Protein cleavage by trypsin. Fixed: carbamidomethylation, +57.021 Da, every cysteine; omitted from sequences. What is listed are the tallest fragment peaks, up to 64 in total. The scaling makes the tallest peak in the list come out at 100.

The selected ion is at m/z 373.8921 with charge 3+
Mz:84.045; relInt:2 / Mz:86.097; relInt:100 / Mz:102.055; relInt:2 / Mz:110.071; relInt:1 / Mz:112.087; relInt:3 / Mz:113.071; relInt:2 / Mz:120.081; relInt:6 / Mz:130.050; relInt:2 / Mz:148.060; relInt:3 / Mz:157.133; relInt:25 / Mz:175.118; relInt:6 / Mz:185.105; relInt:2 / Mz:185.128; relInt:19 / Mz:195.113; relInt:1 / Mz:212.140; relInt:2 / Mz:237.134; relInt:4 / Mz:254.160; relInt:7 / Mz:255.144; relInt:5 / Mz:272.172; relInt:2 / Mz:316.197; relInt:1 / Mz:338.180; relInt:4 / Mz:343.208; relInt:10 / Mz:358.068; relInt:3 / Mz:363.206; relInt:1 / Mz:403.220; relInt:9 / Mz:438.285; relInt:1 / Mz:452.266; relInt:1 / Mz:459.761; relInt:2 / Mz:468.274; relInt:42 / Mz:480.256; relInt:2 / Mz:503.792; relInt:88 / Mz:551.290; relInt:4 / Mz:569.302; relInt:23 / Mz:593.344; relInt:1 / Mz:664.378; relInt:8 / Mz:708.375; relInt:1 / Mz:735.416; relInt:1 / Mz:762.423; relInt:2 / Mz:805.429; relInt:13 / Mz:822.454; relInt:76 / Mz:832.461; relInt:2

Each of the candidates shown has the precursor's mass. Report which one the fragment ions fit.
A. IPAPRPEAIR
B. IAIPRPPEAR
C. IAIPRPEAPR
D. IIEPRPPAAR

The answer is C. How many b and y ions does each candidate match? 3 for A, 7 for B, 9 for C and 2 for D.

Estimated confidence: almost certain, 99%
Ion assignments: 84.045 [immonium E-H2O], 86.097 [immonium L/I], 102.055 [immonium E], 112.087 [immonium R-NH3], 157.133 [a2], 175.118 [y1], 185.128 [b2], 254.160 [y2-H2O], 255.144 [y2-NH3], 272.172 [y2], 316.197 [b6-NH3^2+], 343.208 [y3], 363.206 [y6^2+], 403.220 [y7-NH3^2+], 459.761 [y8-NH3^2+], 468.274 [y8^2+], 480.256 [int(PRPE)], 503.792 [y9^2+], 551.290 [y5-H2O], 569.302 [y5], 708.375 [y6-NH3], 805.429 [y7-NH3], 822.454 [y7]